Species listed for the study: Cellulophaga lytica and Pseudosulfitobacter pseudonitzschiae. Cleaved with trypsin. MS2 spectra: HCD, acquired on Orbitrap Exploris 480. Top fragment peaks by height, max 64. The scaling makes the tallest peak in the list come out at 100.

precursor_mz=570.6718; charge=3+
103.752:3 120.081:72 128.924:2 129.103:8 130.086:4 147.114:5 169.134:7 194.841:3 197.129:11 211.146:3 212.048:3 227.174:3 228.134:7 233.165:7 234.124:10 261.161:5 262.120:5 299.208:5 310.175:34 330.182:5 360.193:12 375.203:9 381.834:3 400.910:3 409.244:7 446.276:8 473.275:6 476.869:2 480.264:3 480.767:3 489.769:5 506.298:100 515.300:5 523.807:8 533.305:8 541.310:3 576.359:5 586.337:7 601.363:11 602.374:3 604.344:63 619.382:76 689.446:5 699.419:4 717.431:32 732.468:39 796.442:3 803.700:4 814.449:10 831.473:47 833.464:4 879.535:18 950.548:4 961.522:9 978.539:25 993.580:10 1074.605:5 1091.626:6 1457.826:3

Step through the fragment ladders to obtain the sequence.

Charge 3+ and m/z 570.6718 put the neutral mass of the precursor at 1708.994 Da.

y ladder (C-terminus first), start = water + proton (19.018):
y1 147.114: +128.096 = K
y2 310.175: +163.061 = Y
y3 409.244: +99.069 = V
y4 506.298: +97.054 = P
y5 619.382: +113.084 = L/I
y6 732.468: +113.086 = L/I
y7 879.535: +147.067 = F
y8 993.580: +114.045 = N
Difference between MH+ and the last y ion: 716.42 = an open gap

b ladder from the N-terminus, baseline proton = 1.007:
b? 299.208: +298.201 = an open gap
b? 446.276: +147.068 = F
b? 533.305: +87.029 = S
b? 604.344: +71.039 = A
b? 717.431: +113.087 = L/I
b? 831.473: +114.042 = N
b? 978.539: +147.066 = F
b? 1091.626: +113.087 = L/I

So far the sequence reads (298.201 Da)FSALNFLLPVYK, with masses in place of the unread parts. Each L may be isoleucine.

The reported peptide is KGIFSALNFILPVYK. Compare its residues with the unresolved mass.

KGI accounts for the 298.201 gap (calc. 298.200).
Calculated mass 1708.992 Da; observed 1708.994 Da.

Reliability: 0.99
Peak labels:
mz,ion
506.298,y4
619.382,y5
120.081,immonium F
604.344,b6
831.473,b8
732.468,y6
310.175,y2
717.431,b7
978.539,b9
879.535,y7
360.193,int PVY
197.129,int PV
234.124,int NF-28
993.580,y8
814.449,b8-17
375.203,int LNF
961.522,b9-17
446.276,b4
129.103,y1-18
533.305,b5
233.165,int IF-28
586.337,b6-18
169.134,int PV-28
409.244,y3
228.134,int LN
473.275,int LPVY
1091.626,b10
147.114,y1
515.300,b5-18
262.120,int NF
1074.605,b10-17
489.769,b9(2+)
261.161,int IF
299.208,b3
950.548,a9
130.086,y1-17
699.419,b7-18
480.767,b9-18(2+)
227.174,int IL
211.146,int LP